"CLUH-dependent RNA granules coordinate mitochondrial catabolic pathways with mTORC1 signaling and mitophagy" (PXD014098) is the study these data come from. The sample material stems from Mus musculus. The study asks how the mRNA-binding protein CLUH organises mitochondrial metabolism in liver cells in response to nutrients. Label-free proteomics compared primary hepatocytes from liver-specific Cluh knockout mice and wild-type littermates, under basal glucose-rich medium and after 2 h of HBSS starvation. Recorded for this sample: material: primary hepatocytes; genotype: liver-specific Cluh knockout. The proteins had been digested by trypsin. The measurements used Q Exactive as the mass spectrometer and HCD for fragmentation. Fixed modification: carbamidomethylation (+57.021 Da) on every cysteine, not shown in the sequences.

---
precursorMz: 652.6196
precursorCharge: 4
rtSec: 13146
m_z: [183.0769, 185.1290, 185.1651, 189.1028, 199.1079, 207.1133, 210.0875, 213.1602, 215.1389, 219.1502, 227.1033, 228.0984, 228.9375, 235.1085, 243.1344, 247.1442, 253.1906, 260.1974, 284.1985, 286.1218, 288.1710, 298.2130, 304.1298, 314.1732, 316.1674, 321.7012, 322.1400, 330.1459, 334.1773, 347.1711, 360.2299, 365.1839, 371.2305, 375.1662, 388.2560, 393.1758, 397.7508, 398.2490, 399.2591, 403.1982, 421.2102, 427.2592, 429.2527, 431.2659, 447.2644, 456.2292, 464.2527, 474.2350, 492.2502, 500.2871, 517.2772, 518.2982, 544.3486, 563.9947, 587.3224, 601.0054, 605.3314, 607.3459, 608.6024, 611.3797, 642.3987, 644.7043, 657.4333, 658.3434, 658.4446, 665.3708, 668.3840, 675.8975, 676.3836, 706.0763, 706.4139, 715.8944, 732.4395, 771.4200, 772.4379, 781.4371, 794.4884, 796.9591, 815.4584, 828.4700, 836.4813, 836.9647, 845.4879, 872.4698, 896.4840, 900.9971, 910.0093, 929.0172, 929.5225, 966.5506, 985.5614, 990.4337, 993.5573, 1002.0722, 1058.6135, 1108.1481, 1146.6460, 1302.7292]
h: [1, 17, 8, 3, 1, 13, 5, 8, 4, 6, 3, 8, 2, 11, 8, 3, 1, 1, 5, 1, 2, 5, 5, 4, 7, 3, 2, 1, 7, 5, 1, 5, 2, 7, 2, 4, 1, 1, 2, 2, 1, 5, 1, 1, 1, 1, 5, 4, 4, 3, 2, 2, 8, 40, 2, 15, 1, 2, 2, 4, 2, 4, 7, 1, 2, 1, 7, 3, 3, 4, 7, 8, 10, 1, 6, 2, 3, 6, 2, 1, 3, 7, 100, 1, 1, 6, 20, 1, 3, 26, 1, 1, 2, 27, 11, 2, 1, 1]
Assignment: ASSFVLALEPELESRLAHLGVQIK (99%)
Modified residues: none; Calculated mass: 2606.4432 Da; Precursor error: +2.3 ppm; Cleavages seen: 15 of 23; Species: Mus musculus; Observed mass: 2606.449 Da; Order not shown by the fragments: A1-F4, S14-A17, G20-V21, I23-K24
Labelled peaks:
185.13: internal-LA
185.17: internal-VL-CO
199.11: internal-EP-CO
207.11: internal-SF-CO
213.16: internal-VL
215.14: internal-LE-CO
219.15: internal-FV-CO
227.10: internal-EP
228.10: b3-H2O
235.11: internal-SF
243.13: internal-LE
247.14: internal-FV
260.20: y2
284.20: internal-VLA
298.21: internal-LAL
304.13: internal-SSF-H2O
314.17: internal-ALE
316.17: internal-SFV-H2O
322.14: internal-SSF
334.18: internal-SFV
360.23: internal-FVL
365.18: a4
371.23: y3-NH3
375.17: b4-H2O
388.26: y3
393.18: b4
397.75: y7²⁺
398.25: y7²⁺ iso1
421.21: internal-SSFV
427.26: internal-LALE
431.27: internal-FVLA
447.26: internal-SFVL
464.25: a5
474.24: b5-H2O
492.25: b5
544.35: y5
563.99: y15³⁺
587.32: b6-H2O
605.33: b6
611.38: y11²⁺
644.70: y17³⁺
657.43: y6
668.38: y18³⁺
675.90: y12²⁺
706.08: y19³⁺
706.41: y19³⁺ iso1
732.44: y13²⁺
794.49: y7
796.96: y14²⁺
836.48: y15-H2O²⁺
845.49: y15²⁺
901.00: y16-H2O²⁺
910.01: y16²⁺
966.55: y17²⁺
993.56: y18-NH3²⁺
1002.07: y18²⁺
1058.61: y19²⁺
1108.15: y20²⁺